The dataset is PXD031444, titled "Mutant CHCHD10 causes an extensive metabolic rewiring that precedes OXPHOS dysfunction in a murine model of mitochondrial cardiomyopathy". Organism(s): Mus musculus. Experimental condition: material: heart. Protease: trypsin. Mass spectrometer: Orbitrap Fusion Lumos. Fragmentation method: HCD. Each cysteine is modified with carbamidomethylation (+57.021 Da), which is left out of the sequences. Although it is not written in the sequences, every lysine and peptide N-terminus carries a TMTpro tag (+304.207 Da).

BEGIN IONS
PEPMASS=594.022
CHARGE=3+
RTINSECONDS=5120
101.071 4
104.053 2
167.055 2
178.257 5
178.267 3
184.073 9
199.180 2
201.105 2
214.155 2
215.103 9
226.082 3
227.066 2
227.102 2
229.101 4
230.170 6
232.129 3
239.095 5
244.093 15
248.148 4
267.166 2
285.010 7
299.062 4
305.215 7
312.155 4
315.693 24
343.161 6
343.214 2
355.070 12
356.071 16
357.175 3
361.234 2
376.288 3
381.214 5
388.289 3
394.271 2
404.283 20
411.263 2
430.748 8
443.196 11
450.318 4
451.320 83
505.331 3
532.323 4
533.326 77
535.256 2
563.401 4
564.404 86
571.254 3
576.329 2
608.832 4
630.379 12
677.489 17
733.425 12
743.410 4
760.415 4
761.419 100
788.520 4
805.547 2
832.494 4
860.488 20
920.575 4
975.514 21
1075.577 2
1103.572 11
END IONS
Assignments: 101.071 = imm. Q | 104.053 = imm. M | 201.105 = int PM-28 | 215.103 = int VD | 227.102 = int EP | 229.101 = int PM | 244.093 = int DQ | 305.215 = intact tag | 343.161 = int VDQ | 357.175 = int DQL | 376.288 = a(1) | 404.283 = b(1) | 443.196 = int PMVD | 451.320 = y(1) | 505.331 = a(2) | 533.326 = b(2) | 564.404 = y(2) | 571.254 = int PMVDQ | 630.379 = b(3) | 677.489 = y(3) | 733.425 = a(4) | 743.410 = b(4)-18 | 761.419 = b(4) | 788.520 = y(4)-17 | 805.547 = y(4) | 832.494 = a(5) | 860.488 = b(5) | 920.575 = y(5) | 975.514 = b(6) | 1075.577 = a(7) | 1103.572 = b(7)
Best match: VEPMVDQLLK
Chance of being right: 99%
Theoretical neutral mass: 1779.0461 Da | Intensity explained: 77% | Residues whose order the peaks leave open: none